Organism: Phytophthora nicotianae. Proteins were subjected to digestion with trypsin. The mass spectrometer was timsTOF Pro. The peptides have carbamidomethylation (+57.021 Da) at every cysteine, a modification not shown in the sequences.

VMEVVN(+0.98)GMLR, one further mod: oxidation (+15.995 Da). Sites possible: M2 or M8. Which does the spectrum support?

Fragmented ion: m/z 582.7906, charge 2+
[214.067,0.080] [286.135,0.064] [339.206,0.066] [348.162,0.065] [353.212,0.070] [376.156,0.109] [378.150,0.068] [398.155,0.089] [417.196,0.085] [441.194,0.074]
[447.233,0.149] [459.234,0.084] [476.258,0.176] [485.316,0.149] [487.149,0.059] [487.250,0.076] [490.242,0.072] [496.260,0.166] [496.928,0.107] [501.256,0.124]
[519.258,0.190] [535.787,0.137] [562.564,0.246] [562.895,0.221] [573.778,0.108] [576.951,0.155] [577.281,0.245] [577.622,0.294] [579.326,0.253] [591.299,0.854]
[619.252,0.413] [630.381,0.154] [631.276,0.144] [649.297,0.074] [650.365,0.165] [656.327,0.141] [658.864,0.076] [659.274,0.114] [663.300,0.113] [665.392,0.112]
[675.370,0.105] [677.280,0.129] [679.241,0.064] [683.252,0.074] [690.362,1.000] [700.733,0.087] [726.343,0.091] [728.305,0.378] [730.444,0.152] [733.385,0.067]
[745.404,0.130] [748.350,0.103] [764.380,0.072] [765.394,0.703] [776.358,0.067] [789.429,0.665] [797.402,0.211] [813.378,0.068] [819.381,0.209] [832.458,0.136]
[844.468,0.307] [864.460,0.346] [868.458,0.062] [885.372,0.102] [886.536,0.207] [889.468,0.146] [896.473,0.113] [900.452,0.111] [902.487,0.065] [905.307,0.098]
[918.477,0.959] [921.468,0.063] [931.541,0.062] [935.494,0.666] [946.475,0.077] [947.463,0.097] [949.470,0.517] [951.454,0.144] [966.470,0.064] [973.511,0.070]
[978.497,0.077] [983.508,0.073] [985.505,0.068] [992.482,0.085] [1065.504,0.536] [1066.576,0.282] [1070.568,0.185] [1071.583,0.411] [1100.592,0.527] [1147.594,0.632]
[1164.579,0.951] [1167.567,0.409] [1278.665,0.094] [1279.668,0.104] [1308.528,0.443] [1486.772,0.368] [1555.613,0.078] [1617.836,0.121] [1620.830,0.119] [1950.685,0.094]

Answer: M2 (VM(+15.99)EVVN(+0.98)GMLR). y5 at 591.299, y6 at 690.362 and y8 at 918.477 can be matched with the modification on M2, but not with it on M8.

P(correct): 98%
Peaks accounted for:
690.36  y6
918.48  y8
1164.58  parent
591.30  y5
789.43  y7
1065.50  y9
476.26  y4
900.45  y8-H2O
376.16  b3
573.78  parent-H2O 2+
459.23  y4-NH3
813.38  b8-CH4SO
348.16  a3